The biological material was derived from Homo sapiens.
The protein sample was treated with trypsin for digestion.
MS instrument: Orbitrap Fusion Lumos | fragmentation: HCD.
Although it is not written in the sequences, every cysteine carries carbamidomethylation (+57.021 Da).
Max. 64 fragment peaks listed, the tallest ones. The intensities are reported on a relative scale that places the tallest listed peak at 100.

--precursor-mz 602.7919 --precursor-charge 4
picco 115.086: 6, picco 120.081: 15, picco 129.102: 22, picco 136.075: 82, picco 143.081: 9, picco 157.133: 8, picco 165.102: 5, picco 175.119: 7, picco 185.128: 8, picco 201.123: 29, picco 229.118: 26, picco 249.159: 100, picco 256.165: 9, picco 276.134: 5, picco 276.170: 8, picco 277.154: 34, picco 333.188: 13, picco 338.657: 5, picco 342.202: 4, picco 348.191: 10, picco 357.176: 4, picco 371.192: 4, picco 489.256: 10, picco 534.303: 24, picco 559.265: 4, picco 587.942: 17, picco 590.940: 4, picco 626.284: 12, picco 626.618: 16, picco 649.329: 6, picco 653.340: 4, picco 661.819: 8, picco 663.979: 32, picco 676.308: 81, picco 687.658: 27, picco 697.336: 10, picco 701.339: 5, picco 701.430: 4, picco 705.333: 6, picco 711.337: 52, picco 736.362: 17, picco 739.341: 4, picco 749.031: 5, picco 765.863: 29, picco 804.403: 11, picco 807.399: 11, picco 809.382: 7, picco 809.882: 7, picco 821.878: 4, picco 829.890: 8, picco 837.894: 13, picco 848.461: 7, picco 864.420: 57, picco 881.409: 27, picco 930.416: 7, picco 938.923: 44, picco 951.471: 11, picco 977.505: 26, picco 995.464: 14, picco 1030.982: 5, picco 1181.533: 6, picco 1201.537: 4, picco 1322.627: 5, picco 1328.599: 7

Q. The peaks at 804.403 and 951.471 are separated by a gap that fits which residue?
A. The observed gap, 147.068, agrees with the residue mass of phenylalanine (F), 147.068.

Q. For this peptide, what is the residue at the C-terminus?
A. Arginine, symbol R.

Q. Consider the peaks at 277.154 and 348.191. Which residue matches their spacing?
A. Peak-to-peak difference 71.037; matches alanine (A), residue mass 71.037.

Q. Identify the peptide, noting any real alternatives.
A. YLAALDSGSHAGWQFKPMDSAR [high, 99%]

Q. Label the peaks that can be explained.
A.
internal AA-CO	115.086
imm(F)	120.081
imm(Y)	136.075
internal AA	143.081
internal LA-CO	157.133
y1	175.119
internal LA	185.128
internal LD-CO	201.123
internal LD	229.118
a2	249.159
internal LAA	256.165
internal QF	276.134
internal FK	276.170
b2	277.154
y3	333.188
y6++	338.657
b3	348.191
internal AALD	371.192
y16+++	587.942
y17+++	626.284
y17+++ isotope	626.618
y11++	661.819
y18+++	663.979
y6	676.308
y19+++	687.658
y12++	697.336
y20+++	711.337
y21+++	749.031
y13++	765.863
y7	804.403
y14++	809.382
y14++ isotope	809.882
y15++	837.894
y16++	881.409
y17-NH3++	930.416
y17++	938.923
y8	951.471
y18++	995.464
y19++	1030.982
y11	1322.627

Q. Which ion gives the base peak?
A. Assignment for m/z 249.159: a2, i.e. the first 2 residues (YL), charge 1+, minus CO.